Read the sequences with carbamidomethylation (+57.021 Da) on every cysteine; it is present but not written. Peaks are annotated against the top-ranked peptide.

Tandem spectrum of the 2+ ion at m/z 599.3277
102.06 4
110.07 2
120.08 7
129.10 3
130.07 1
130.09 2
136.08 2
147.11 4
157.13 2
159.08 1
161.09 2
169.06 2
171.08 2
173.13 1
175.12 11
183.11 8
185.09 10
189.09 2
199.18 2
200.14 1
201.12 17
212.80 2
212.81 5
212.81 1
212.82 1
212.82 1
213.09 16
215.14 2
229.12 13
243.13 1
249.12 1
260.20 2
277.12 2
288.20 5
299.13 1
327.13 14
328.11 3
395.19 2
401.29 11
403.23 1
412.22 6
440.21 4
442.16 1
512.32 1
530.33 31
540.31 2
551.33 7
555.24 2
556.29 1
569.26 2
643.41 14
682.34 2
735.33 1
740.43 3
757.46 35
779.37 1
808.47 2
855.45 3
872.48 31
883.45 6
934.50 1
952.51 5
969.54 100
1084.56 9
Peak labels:
y8 969.54
y6 757.46
y7 872.48
y4 530.33
a2 201.12
internal-DP 213.09
y5 643.41
internal-PDN 327.13
b2 229.12
y1 175.12
y3 401.29
internal-DP-CO 185.09
y9 1084.56
y2 288.20
y8-NH3 952.51
internal-PDNI 440.21
Imm-E 102.06
y7-NH3 855.45
internal-DPD 328.11
y6-NH3 740.43
internal-PDNIE 569.26
internal-IE-CO 215.14
b5 555.24
internal-PDNIEI 682.34
internal-IE 243.13
y4-H2O 512.32
internal-DPDN 442.16
Sequences that fit:
#1 IDPDNIEILR [99%]
Molecular formula: C52H88N14O18
Calculated mass: 1196.6401 Da
Precursor mass error: +0.6 ppm
Intensity explained: 79%
Bonds covered: 9 of 9
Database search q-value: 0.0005
Neutral mass: 1196.641 Da
Residues the ladder does not order: none

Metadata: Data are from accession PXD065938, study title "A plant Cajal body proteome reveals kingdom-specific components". The sample was sourced from Nicotiana benthamiana. Sample details: material: leaf; extract: streptavidin-enriched biotinylated proteins; treatment: biotin labelling; method: Q Exactive HF, top7; pooled peak list. Digestion was done with trypsin. Multiply charged fragments may be listed at their singly charged m/z, since the data were charge-deconvoluted.